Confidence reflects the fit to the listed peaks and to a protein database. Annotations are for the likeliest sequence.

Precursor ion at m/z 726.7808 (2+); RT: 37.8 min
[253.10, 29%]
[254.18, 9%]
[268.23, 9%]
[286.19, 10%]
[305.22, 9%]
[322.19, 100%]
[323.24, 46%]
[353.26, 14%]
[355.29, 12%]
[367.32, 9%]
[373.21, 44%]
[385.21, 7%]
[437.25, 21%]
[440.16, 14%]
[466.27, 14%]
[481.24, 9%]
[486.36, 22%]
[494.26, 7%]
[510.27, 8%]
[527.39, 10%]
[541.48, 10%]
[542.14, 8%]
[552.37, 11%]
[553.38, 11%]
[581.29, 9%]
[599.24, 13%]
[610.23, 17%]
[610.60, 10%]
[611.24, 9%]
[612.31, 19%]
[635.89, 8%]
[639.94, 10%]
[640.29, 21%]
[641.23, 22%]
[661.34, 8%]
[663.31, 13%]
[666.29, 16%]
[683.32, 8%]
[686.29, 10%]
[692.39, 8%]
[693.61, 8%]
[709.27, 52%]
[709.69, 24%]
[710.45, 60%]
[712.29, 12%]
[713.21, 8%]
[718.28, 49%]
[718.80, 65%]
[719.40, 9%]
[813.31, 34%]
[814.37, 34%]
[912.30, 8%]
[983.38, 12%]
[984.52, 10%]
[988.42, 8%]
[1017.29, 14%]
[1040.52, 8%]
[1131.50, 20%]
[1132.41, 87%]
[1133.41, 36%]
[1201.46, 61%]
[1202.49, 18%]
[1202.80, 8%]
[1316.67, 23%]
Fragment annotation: 253.10 -> b2 | 305.22 -> y2-17 | 322.19 -> y2 | 437.25 -> y3 | 552.37 -> y4 | 612.31 -> a6 | 639.94 -> b11^2+ | 640.29 -> b6 | 712.29 -> y5 | 718.28 -> p-18^2+ | 813.31 -> y6 | 912.30 -> y7 | 983.38 -> y8 | 988.42 -> a9 | 1131.50 -> b10
Candidate: HDGC[Carbamidomethyl]AVTC[Carbamidomethyl]DDFR
Assignment confidence: 99%
Calculated mass: 1451.5558 Da | Backbone bonds with an ion: 9 of 11 | From protein: Aminopeptidase N (AB1Y20_007280, A0AB34IX24) | Location: 446-457 | Organism: Prymnesium parvum | Precursor neutral mass: 1451.547 Da | Order taken from the database: H1-D2, G3-C4

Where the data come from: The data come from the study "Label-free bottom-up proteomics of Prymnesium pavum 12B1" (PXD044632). The sample under study is from Prymnesium parvum. Sample details: strain: 12B1; material: lyophilized cell pellet; extract: tryptic peptides (urea/SDS lysate). Peptides were generated by digestion with trypsin. How were the spectra acquired? On Orbitrap Fusion, using CID. Fragment tolerance: 0.5 m/z.